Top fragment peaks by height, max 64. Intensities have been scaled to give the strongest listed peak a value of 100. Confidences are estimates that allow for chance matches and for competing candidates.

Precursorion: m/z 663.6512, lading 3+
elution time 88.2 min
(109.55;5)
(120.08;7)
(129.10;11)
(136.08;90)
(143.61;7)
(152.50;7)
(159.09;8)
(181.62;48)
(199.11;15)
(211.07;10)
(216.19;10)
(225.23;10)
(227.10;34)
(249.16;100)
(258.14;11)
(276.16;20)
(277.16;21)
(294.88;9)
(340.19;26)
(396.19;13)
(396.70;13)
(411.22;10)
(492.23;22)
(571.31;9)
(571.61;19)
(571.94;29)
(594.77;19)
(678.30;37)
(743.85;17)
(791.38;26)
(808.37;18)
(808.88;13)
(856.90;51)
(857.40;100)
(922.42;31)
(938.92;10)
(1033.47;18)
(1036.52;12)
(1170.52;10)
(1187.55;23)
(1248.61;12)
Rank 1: IYPELWHQMIGESEEK [99%]
PTMs: none; Molecular formula: C90H133N21O28S; Precursor mass error: -1.6 ppm; Explained intensity: 78%; Measured neutral mass: 1987.932 Da; Stretches of unproven order: I1-Y2, L5-W6, H7-Q8, G11-E12, S13-E14, E15-K16
Ion assignments:
129.10 y1-H2O
136.08 imm. Y
159.09 imm. W
199.11 int. PE-CO
227.10 int. PE
249.16 a2
258.14 y2-H2O
276.16 y2
277.16 b2
340.19 int. PEL
396.19 y7++
492.23 y4
571.61 y14+++
571.94 y14+++ M+1
678.30 y6
743.85 y12++
791.38 y7
808.37 y13++
856.90 y14++
857.40 b14++
922.42 y8
1033.47 y9-NH3
1170.52 y10-NH3
1187.55 y10

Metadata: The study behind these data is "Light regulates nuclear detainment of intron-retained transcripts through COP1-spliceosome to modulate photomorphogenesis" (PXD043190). The sample under study is from Arabidopsis thaliana. Recorded for this sample: genotype: DCS3 overexpression (HA tag); treatment: immunoprecipitation bait DCS3 (HA tag). The proteins underwent trypsin digestion. The instrument was Orbitrap Fusion, and the fragmentation method was HCD.